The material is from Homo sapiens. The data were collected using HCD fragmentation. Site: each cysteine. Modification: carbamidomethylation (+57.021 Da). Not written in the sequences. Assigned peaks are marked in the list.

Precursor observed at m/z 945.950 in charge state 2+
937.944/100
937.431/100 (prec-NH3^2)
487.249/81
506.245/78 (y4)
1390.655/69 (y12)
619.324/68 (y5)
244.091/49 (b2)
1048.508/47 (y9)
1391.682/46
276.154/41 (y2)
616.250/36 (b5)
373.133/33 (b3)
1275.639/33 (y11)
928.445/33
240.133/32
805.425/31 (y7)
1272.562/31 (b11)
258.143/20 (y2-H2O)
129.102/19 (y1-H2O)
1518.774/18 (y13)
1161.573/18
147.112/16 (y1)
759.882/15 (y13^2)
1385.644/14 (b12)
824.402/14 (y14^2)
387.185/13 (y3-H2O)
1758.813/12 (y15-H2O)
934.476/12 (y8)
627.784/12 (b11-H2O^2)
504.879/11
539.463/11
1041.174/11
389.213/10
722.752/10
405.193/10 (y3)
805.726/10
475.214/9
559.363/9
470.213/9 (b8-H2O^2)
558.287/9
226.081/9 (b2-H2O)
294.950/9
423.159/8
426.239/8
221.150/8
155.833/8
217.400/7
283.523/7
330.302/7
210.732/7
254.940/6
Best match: NEEKDNLNESVITEEK, very strong, 99%
PTMs: none; Backbone bonds with an ion: 12 of 15; Source protein: Protein kintoun (DNAAF2, Q9NVR5); Organism: Homo sapiens; Residues whose order the peaks leave open: N1-E2, N6-L7, S10-V11